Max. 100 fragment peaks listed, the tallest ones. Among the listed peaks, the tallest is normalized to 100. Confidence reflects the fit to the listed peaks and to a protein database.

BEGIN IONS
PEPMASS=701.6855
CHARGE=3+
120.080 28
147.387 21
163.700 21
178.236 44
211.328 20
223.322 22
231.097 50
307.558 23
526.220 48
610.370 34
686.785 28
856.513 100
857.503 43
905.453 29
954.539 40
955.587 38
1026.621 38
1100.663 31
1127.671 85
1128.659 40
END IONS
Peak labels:
m/z 856.513: b8
m/z 955.587: b9 +V
m/z 1026.621: b10 +A
m/z 1127.671: b11 +T
m/z 231.097: y2-H2O
m/z 120.080: Imm-F
Top candidate: FASRPLIAVATPPSEDAMET
Probability correct: 0.60

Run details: Organisms in this study: Spodoptera frugiperda and Trichoplusia ni. Experimental condition: strain: High Five; material: cells; extract: tryptic peptides, high pH reversed-phase prefractionated; method: MaxQuant Andromeda peak list, HCD FTMS. The digesting enzyme was trypsin. Where isotope peaks gave a fragment's charge, it was converted to its singly charged m/z.